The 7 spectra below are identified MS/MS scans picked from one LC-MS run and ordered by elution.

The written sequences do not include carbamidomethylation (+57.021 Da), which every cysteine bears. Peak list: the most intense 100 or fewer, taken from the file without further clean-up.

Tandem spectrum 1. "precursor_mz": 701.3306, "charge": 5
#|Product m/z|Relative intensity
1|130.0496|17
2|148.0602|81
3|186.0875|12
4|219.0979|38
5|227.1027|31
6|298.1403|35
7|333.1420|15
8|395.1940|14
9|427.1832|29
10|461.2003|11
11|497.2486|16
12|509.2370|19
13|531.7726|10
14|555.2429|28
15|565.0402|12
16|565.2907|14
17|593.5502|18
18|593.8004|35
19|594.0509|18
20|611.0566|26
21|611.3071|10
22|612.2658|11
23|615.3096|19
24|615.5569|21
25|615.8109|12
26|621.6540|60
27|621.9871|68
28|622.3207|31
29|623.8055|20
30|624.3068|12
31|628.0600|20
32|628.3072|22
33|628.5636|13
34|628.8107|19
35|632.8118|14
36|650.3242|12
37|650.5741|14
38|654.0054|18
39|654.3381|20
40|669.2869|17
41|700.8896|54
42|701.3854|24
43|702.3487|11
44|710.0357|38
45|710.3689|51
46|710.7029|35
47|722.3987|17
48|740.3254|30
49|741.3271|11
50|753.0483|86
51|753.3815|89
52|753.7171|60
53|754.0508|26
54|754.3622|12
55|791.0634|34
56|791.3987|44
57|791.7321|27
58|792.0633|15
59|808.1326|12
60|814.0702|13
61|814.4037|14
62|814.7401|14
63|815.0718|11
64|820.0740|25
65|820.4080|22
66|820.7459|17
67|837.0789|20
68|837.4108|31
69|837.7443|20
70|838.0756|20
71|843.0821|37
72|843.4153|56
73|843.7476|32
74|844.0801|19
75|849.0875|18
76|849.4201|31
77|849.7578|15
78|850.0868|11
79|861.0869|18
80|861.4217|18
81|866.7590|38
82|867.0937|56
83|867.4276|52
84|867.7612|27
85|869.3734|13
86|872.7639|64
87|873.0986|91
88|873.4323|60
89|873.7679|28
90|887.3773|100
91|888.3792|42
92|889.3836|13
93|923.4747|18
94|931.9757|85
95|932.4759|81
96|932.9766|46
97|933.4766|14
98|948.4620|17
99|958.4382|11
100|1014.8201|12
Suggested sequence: RPENPKPQDGKETKAADPPAENSSAPEAEQGGAE
Estimated confidence: secure
Chemical formula: C144H228N44O58; Mass error: -2.2 ppm; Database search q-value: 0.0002; Protein's organism: Homo sapiens; Observed mass: 3501.617 Da
Explained peaks: 887.3773 is y9, 873.0986 is b25³⁺ M+1, 753.3815 is b21³⁺ M+1, 753.0483 is b21³⁺, 931.9757 is b17²⁺, 148.0602 is y1, 932.4759 is b17²⁺ M+1, 621.9871 is b17³⁺ M+1, 872.7639 is b25³⁺, 753.7171 is b21³⁺ M+2, 873.4323 is b25³⁺ M+2, 621.6540 is b17³⁺, 710.3689 is b20³⁺ M+1, 932.9766 is b17²⁺ M+2, 791.3987 is b22³⁺ M+1, 888.3792 is y9 M+1, 219.0979 is y2, 710.0357 is b20³⁺, 298.1403 is PAE internal, 710.7029 is b20³⁺ M+2, 791.0634 is b22³⁺, 622.3207 is b17³⁺ M+2, 849.4201 is b24³⁺ M+1, 227.1027 is PE internal, 427.1832 is PEAE internal, 555.2429 is PEAEQ internal, 873.7679 is b25³⁺ M+3, 791.7321 is b22³⁺ M+2, 754.0508 is b21³⁺ M+3, 820.0740 is b23³⁺, 820.4080 is b23³⁺ M+1, 654.3381 is b18³⁺ M+1, 509.2370 is PPAEN internal, 654.0054 is b18³⁺, 849.0875 is b24³⁺, 820.7459 is b23³⁺ M+2, 130.0496 is y1-H2O, 722.3987 is b6, 497.2486 is b4, 333.1420 is y4, 792.0633 is b22³⁺ M+3, 849.7578 is b24³⁺ M+2, 933.4766 is b17²⁺ M+3, 395.1940 is PPAE internal, 869.3734 is y9-H2O, 889.3836 is y9 M+2, 186.0875 is QG internal, 1014.8201 is b29³⁺, 612.2658 is PEAEQG internal, 461.2003 is y5, 850.0868 is b24³⁺ M+3, 531.7726 is b9²⁺

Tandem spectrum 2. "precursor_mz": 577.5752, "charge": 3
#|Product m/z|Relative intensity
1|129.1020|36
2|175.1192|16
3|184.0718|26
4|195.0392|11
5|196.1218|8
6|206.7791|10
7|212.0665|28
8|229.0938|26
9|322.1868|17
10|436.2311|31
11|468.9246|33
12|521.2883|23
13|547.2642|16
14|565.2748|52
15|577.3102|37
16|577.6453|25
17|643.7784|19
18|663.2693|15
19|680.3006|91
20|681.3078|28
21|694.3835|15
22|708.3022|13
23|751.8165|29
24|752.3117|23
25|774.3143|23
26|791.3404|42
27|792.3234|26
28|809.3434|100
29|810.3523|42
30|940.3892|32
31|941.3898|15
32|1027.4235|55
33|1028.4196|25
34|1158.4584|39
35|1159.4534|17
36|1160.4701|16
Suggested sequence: NNSEKMSMEDENFR
Estimated confidence: secure
Chemical formula: C68H107N21O28S2; Mass error: +0.1 ppm; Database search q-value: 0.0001; Protein's organism: Homo sapiens; Observed mass: 1729.704 Da
Explained peaks: 809.3434 is y6, 680.3006 is y5, 1027.4235 is y8, 565.2748 is y4, 791.3404 is b7, 810.3523 is y6 M+1, 1158.4584 is y9, 940.3892 is y7, 436.2311 is y3, 751.8165 is y12²⁺, 212.0665 is b2-NH3, 681.3078 is y5 M+1, 792.3234 is y6-NH3, 229.0938 is b2, 1028.4196 is y8 M+1, 752.3117 is y12²⁺ M+1, 774.3143 is b7-NH3, 643.7784 is y10²⁺, 322.1868 is y2, 1159.4534 is y9 M+1, 175.1192 is y1, 547.2642 is y4-H2O, 941.3898 is y7 M+1, 663.2693 is y5-NH3, 708.3022 is y11²⁺

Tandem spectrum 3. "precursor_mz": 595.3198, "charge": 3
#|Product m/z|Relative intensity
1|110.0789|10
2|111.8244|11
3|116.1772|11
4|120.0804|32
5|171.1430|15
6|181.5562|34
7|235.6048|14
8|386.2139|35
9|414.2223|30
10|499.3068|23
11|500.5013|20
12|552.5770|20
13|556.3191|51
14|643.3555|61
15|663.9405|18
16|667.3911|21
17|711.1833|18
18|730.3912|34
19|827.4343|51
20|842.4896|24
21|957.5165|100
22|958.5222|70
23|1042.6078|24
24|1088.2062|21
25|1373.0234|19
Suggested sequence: SGFPRALIDPSSGLPNR
Estimated confidence: probable
Chemical formula: C78H126N24O24; Mass error: -0.1 ppm; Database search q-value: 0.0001; Protein's organism: Homo sapiens; Observed mass: 1782.938 Da
Explained peaks: 957.5165 is b9, 958.5222 is b9 M+1, 643.3555 is y6, 827.4343 is y8, 556.3191 is y5, 386.2139 is y3, 730.3912 is y7, 120.0804 is imm. F, 414.2223 is y8²⁺, 842.4896 is b8, 499.3068 is y4

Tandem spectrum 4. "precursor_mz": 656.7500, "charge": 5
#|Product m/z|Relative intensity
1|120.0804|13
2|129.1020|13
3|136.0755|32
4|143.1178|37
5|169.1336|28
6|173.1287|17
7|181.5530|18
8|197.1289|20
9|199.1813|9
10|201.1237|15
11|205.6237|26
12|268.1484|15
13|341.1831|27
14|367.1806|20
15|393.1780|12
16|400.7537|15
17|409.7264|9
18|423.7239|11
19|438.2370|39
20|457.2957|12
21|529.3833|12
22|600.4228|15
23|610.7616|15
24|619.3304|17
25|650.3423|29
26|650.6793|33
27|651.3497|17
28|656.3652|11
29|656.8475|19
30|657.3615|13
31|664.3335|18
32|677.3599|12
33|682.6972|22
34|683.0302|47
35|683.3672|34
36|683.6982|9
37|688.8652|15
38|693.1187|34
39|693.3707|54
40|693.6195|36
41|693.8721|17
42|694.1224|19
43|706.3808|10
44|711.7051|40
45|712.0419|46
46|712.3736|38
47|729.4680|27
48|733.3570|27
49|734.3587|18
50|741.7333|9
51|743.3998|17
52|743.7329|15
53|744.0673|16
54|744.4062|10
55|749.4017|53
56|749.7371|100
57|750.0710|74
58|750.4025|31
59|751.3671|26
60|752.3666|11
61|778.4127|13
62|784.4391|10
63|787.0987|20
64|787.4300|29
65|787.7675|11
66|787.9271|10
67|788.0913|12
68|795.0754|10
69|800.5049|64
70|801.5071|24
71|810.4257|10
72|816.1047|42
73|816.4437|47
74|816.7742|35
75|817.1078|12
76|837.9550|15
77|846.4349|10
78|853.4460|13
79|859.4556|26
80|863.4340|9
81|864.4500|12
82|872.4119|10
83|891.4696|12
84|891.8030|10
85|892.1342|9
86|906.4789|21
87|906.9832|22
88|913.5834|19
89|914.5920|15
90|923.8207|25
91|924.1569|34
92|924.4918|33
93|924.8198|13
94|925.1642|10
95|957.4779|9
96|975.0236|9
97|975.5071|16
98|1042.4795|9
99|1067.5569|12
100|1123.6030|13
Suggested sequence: GLPVGSPPESIISPHHTSEDSELIAEAKLLR
Estimated confidence: secure
Chemical formula: C144H235N39O48; Mass error: -0.3 ppm; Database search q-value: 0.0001; Protein's organism: Homo sapiens; Observed mass: 3278.714 Da
Explained peaks: 749.7371 is y20³⁺ M+1, 750.0710 is y20³⁺ M+2, 800.5049 is y7, 749.4017 is y20³⁺, 816.4437 is y22³⁺ M+1, 683.0302 is y18³⁺ M+1, 712.0419 is y19³⁺ M+1, 816.1047 is y22³⁺, 711.7051 is y19³⁺, 438.2370 is PVGSP internal, 712.3736 is y19³⁺ M+2, 143.1178 is a2, 816.7742 is y22³⁺ M+2, 683.3672 is y18³⁺ M+2, 924.1569 is y25³⁺ M+1, 650.6793 is y17³⁺ M+1, 924.4918 is y25³⁺ M+2, 750.4025 is y20³⁺ M+3, 787.4300 is y21³⁺ M+1, 650.3423 is y17³⁺, 341.1831 is PVGS internal, 729.4680 is y6, 923.8207 is y25³⁺, 801.5071 is y7 M+1, 682.6972 is y18³⁺, 906.9832 is y16²⁺ M+1, 906.4789 is y16²⁺, 787.0987 is y21³⁺, 913.5834 is y8, 914.5920 is y8 M+1, 400.7537 is y7²⁺, 837.9550 is y15²⁺, 600.4228 is y5, 924.8198 is y25³⁺ M+3, 778.4127 is y14-H2O²⁺, 1123.6030 is y20²⁺, 891.4696 is y24³⁺, 529.3833 is y4, 817.1078 is y22³⁺ M+3, 457.2957 is y8²⁺, 787.7675 is y21³⁺ M+2, 891.8030 is y24³⁺ M+1, 892.1342 is y24³⁺ M+2, 683.6982 is y18³⁺ M+3

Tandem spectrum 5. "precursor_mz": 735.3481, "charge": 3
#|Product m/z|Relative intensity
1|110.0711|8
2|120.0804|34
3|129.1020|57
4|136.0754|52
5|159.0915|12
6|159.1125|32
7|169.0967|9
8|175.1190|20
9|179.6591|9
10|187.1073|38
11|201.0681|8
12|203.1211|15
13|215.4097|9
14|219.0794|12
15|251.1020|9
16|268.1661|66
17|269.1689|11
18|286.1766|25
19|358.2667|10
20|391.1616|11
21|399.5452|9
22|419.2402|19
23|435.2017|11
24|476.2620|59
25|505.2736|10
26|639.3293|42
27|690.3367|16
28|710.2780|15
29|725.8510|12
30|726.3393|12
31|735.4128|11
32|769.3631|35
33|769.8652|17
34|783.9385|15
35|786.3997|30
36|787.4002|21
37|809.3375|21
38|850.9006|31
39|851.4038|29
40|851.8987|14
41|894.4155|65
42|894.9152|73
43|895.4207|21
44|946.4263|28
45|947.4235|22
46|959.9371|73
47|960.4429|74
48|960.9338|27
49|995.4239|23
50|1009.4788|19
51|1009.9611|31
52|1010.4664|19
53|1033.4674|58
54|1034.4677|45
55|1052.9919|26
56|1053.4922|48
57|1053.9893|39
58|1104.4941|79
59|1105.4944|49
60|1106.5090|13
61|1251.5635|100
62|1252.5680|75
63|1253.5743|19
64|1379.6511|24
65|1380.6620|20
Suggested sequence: VSVMSYSAKFASCFYGPFR
Estimated confidence: secure
Chemical formula: C102H146N24O27S2; Mass error: -0.3 ppm; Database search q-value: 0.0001; Protein's organism: Homo sapiens; Observed mass: 2203.022 Da
Explained peaks: 1251.5635 is y10, 1104.4941 is y9, 1252.5680 is y10 M+1, 960.4429 is y16²⁺ M+1, 894.9152 is y15²⁺ M+1, 959.9371 is y16²⁺, 268.1661 is b3-H2O, 894.4155 is y15²⁺, 476.2620 is y4, 1033.4674 is y8, 136.0754 is imm. Y, 1105.4944 is y9 M+1, 1053.4922 is y18²⁺ M+1, 1034.4677 is y8 M+1, 639.3293 is y5, 1053.9893 is y18²⁺ M+2, 187.1073 is b2, 769.3631 is y13²⁺, 120.0804 is imm. F, 159.1125 is a2, 850.9006 is y14²⁺, 786.3997 is y6, 851.4038 is y14²⁺ M+1, 946.4263 is y7, 1052.9919 is y18²⁺, 286.1766 is b3, 1379.6511 is y11, 947.4235 is y7 M+1, 895.4207 is y15²⁺ M+2, 787.4002 is y6 M+1, 175.1190 is y1, 1380.6620 is y11 M+1, 1009.4788 is y17²⁺, 1253.5743 is y10 M+2, 419.2402 is y3, 769.8652 is y13²⁺ M+1, 690.3367 is y11²⁺, 851.8987 is y14²⁺ M+2, 725.8510 is y12²⁺, 219.0794 is MS internal, 269.1689 is b3-H2O M+1, 251.1020 is SY internal, 169.0967 is b2-H2O, 201.0681 is MS-H2O internal

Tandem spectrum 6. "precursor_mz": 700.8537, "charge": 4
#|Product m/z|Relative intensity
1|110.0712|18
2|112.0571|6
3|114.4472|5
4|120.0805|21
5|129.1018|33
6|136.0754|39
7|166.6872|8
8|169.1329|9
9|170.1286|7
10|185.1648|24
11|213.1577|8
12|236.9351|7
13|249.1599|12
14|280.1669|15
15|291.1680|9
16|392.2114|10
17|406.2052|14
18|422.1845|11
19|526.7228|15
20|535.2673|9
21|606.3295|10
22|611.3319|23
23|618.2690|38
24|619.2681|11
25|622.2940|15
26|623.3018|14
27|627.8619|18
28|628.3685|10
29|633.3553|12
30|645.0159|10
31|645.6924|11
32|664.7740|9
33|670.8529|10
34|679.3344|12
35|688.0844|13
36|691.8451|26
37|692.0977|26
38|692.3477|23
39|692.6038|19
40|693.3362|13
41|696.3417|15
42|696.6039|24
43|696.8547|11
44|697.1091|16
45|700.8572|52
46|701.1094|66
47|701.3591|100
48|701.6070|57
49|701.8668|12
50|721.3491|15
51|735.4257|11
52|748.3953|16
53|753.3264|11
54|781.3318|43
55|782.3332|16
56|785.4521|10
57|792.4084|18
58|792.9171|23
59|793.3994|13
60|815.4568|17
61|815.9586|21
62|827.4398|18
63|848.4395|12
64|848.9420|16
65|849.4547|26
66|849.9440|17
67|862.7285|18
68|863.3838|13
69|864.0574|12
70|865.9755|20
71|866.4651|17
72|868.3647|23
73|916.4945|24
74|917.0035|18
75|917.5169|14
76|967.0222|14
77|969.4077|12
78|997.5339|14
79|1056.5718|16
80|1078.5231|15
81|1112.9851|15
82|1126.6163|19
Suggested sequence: TRDMGGYSTTTDFIKSVIGHLQTKGS
Estimated confidence: probable
Chemical formula: C120H194N34O41S; Mass error: -0.2 ppm; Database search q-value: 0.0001; Protein's organism: Homo sapiens; Observed mass: 2799.386 Da
Explained peaks: 701.3591 is parent⁴⁺ M+2, 701.1094 is parent⁴⁺ M+1, 701.6070 is parent⁴⁺ M+3, 700.8572 is parent⁴⁺, 781.3318 is b7, 136.0754 is imm. Y, 618.2690 is b6, 696.6039 is parent-NH3⁴⁺, 916.4945 is y17²⁺, 185.1648 is VI-CO internal, 611.3319 is y17³⁺, 868.3647 is b8, 120.0805 is imm. F, 815.9586 is y15²⁺ M+1, 865.9755 is y16²⁺, 1126.6163 is y11, 917.0035 is y17²⁺ M+1, 110.0712 is imm. H, 827.4398 is y8, 627.8619 is y12²⁺, 815.4568 is y15²⁺, 782.3332 is b7 M+1, 697.1091 is parent-NH3⁴⁺ M+2, 696.3417 is parent-H2O⁴⁺, 526.7228 is b10-H2O²⁺, 967.0222 is y18²⁺, 969.4077 is b9, 633.3553 is y6, 619.2681 is b6 M+1, 696.8547 is parent-NH3⁴⁺ M+1, 392.2114 is y4, 628.3685 is y12²⁺ M+1, 645.0159 is y18³⁺, 291.1680 is y3, 213.1577 is VI internal

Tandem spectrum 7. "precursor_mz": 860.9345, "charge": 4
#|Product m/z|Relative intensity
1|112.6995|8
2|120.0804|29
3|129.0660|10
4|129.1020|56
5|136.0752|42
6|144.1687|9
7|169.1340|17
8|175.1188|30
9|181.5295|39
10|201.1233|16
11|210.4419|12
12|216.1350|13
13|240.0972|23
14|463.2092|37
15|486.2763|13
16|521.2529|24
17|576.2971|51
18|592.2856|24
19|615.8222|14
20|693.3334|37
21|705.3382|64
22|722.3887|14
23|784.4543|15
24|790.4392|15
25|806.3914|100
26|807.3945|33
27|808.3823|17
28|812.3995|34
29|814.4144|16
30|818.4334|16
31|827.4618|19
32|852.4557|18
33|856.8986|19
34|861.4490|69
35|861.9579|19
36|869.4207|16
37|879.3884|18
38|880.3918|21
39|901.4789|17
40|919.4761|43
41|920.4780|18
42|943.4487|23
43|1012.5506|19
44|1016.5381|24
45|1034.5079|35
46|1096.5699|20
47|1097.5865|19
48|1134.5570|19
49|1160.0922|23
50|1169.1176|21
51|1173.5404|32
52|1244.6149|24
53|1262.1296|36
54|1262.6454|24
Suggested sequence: KSPVAKDVDLEFLAKMTNGFSGADLTEICQR
Estimated confidence: probable
Chemical formula: C149H242N40O49S2; Mass error: -0.8 ppm; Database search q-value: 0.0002; Protein's organism: Homo sapiens; Observed mass: 3439.709 Da
Explained peaks: 806.3914 is y6, 705.3382 is y5, 576.2971 is y4, 919.4761 is y7, 463.2092 is y3, 1034.5079 is y8, 807.3945 is y6 M+1, 175.1188 is y1, 120.0804 is imm. F, 1160.0922 is b22-NH3²⁺, 1096.5699 is b20²⁺, 920.4780 is y7 M+1, 216.1350 is b2

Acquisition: The material is from Homo sapiens. The study asks whether N-terminal cysteine proteins are acetylated by NatA or oxidised by the oxygen-sensing enzyme ADO. Here, FLAG-tagged JunB was immunoprecipitated from ADO knockout HAP1 cells treated with control siRNA or siRNA against NAA10 or NAA20, with two biological replicates each. The JunB N-terminal acetylation status was then determined by LC-MS/MS. Experimental condition: strain: HAP1; material: cells; genotype: ADO knockout, transfected with JUNB-FLAG plasmid; health: chronic myelogenous leukemia derived cell line; treatment: non-targeting control siRNA; dose: 25 nM siRNA; medium: IMDM; extract: JUNB-FLAG immunoprecipitation (Flag-Trap), Arg-C digest. The peptide ions were fragmented by HCD; the mass spectrometer was Orbitrap Eclipse.